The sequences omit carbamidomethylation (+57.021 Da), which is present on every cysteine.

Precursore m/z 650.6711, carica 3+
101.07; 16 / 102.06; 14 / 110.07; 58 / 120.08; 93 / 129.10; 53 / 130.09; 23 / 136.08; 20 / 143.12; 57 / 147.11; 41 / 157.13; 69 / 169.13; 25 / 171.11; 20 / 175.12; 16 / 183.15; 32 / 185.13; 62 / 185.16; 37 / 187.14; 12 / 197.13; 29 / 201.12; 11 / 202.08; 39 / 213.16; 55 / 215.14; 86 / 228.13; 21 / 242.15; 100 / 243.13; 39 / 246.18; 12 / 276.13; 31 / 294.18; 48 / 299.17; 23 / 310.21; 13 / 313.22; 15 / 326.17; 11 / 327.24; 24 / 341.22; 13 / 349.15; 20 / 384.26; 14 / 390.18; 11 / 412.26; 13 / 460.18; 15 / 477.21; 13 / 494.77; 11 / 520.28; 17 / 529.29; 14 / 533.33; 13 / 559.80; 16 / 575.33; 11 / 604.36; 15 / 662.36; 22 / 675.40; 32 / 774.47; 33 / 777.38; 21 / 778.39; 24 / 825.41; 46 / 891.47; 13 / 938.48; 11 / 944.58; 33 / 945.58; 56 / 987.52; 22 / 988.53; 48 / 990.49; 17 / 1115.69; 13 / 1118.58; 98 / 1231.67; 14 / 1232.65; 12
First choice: IESNFQIPVLRDEDFK
ID confidence: strong
Calculated monoisotopic mass: 1948.9894 Da
Precursor mass error: +1.0 ppm
Matched intensity: 31%
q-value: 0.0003
Taxon: Neurospora crassa
Precursor neutral mass: 1948.991 Da
Order not shown by the fragments: I1-E2, S3-Q6, P8-D14
Assignments:
101.07; 16 <imm. Q> / 102.06; 14 <imm. E> / 110.07; 58 <n/a> / 120.08; 93 <imm. F> / 129.10; 53 <y1-H2O> / 130.09; 23 <y1-NH3> / 136.08; 20 <n/a> / 143.12; 57 <n/a> / 147.11; 41 <y1> / 157.13; 69 <n/a> / 169.13; 25 <n/a> / 171.11; 20 <n/a> / 175.12; 16 <n/a> / 183.15; 32 <n/a> / 185.13; 62 <n/a> / 185.16; 37 <n/a> / 187.14; 12 <n/a> / 197.13; 29 <n/a> / 201.12; 11 <n/a> / 202.08; 39 <n/a> / 213.16; 55 <n/a> / 215.14; 86 <a2> / 228.13; 21 <n/a> / 242.15; 100 <n/a> / 243.13; 39 <b2> / 246.18; 12 <n/a> / 276.13; 31 <n/a> / 294.18; 48 <y2> / 299.17; 23 <n/a> / 310.21; 13 <int IPV> / 313.22; 15 <n/a> / 326.17; 11 <n/a> / 327.24; 24 <n/a> / 341.22; 13 <n/a> / 349.15; 20 <int SNF> / 384.26; 14 <n/a> / 390.18; 11 <int NFQ> / 412.26; 13 <n/a> / 460.18; 15 <n/a> / 477.21; 13 <int SNFQ> / 494.77; 11 <n/a> / 520.28; 17 <n/a> / 529.29; 14 <n/a> / 533.33; 13 <n/a> / 559.80; 16 <y9(2+)> / 575.33; 11 <n/a> / 604.36; 15 <n/a> / 662.36; 22 <n/a> / 675.40; 32 <n/a> / 774.47; 33 <n/a> / 777.38; 21 <n/a> / 778.39; 24 <n/a> / 825.41; 46 <n/a> / 891.47; 13 <n/a> / 938.48; 11 <n/a> / 944.58; 33 <n/a> / 945.58; 56 <n/a> / 987.52; 22 <n/a> / 988.53; 48 <n/a> / 990.49; 17 <n/a> / 1115.69; 13 <n/a> / 1118.58; 98 <y9> / 1231.67; 14 <y10> / 1232.65; 12 <n/a>

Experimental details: Sample: Neurospora crassa. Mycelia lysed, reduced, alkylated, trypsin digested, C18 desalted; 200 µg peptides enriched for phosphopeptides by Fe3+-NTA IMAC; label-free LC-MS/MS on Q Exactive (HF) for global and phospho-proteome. Sample details: strain: FGSC 2489; genotype: wild type; medium: Vogel's salts, pre-grown on 2% sucrose; treatment: glucomannodextrins; dose: 2 mM; time: 2 minute. Peptides were generated by digestion with trypsin.